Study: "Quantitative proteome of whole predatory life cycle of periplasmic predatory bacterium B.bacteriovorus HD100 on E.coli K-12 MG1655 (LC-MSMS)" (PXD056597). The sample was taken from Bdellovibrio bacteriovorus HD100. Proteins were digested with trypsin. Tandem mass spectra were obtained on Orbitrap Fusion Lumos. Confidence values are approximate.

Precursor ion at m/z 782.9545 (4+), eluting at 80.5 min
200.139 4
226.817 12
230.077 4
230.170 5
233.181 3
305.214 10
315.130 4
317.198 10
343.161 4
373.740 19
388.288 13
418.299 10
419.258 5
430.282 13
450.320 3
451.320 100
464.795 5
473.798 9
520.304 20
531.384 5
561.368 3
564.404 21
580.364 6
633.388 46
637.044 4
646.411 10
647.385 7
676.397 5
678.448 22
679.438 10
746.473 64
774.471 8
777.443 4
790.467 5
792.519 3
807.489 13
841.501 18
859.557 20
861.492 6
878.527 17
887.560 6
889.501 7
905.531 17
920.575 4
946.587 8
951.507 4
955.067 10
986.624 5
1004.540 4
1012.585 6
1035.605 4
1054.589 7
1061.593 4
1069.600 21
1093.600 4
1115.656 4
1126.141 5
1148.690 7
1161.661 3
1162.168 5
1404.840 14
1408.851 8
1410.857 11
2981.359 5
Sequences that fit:
* [TMTpro]-NTLLLSSTDK[TMTpro]QVNDIAENIK[TMTpro] (prob. 99%)
PTMs: a TMTpro tag on the N-terminus, a TMTpro tag on K10 and a TMTpro tag on K20
Chemical formula: C118[13C]21H237N29[15N]6O44
Matched intensity: 64%
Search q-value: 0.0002
Protein: Uncharacterized protein (Bd2211, Q6ML12)
Protein's organism: Bdellovibrio bacteriovorus
Marked peaks:
230.08 ND internal
305.21 whole tag
315.13 AEN internal
343.16 NDI internal
419.26 b1
451.32 y1
520.30 b2
561.37 K[TMTpro]Q internal
564.40 y2
633.39 b3
676.40 DK[TMTpro]Q internal
678.45 y3
746.47 b4
777.44 TDK[TMTpro]Q internal
790.47 y4-NH3
807.49 y4
841.50 b10++
859.56 b5
861.49 y5-NH3
878.53 y5
905.53 b11++
946.59 b6
955.07 b12++
1069.60 b14++
1126.14 b15++
1161.66 b16++
1162.17 b16++ M+1
Probable second peptide in the scan: [TMTpro]-IIDQLVEK[TMTpro]/2 at m/z 783.49, with b2 531.38, y2 580.36, b3 646.41, b4 774.47, y4 792.52, y5 920.58, b6 986.62, y6 1035.61, b7 1115.66, y7 1148.69